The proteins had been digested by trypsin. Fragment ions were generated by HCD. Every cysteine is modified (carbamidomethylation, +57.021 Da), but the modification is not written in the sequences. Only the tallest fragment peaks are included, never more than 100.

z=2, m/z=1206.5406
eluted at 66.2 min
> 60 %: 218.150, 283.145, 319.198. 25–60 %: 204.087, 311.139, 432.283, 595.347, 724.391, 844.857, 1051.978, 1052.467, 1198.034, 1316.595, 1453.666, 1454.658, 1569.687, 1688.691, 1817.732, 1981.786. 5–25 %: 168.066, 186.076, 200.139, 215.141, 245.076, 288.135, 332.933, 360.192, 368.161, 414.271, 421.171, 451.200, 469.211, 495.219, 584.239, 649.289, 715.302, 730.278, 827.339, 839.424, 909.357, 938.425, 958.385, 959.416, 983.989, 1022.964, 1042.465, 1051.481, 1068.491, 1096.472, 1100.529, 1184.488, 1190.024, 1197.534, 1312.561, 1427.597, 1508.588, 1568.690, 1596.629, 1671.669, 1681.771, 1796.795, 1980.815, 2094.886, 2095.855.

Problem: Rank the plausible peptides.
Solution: FYGTFDLDHSENFDEYLTAK (almost certain)

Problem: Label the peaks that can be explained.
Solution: 200.139 y(2)-H2O; 215.141 LT internal; 218.150 y(2); 245.076 DE internal; 283.145 a(2); 311.139 b(2); 319.198 y(3); 368.161 b(3); 414.271 y(4)-H2O; 421.171 GTFD internal; 432.283 y(4); 451.200 b(4)-H2O; 469.211 b(4); 595.347 y(5); 724.391 y(6); 839.424 y(7); 844.857 b(14)++; 959.416 b(8); 1022.964 y(17)++; 1042.465 y(18)-H2O++; 1051.481 y(18)++; 1051.978 y(18)++ iso1; 1096.472 b(9); 1100.529 y(9); 1197.534 p-H2O++; 1198.034 p-NH3++; 1312.561 b(11); 1316.595 y(11); 1453.666 y(12); 1454.658 y(12) iso1; 1568.690 y(13); 1569.687 y(13) iso1; 1671.669 b(14)-NH3; 1681.771 y(14); 1688.691 b(14); 1796.795 y(15); 1817.732 b(15); 1980.815 b(16)

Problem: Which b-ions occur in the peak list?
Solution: b2, b3, b4, b8, b9, b11, b14, b15 and b16.

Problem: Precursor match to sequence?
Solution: Theory gives m/z 1206.5370; the error is then +3.0 ppm.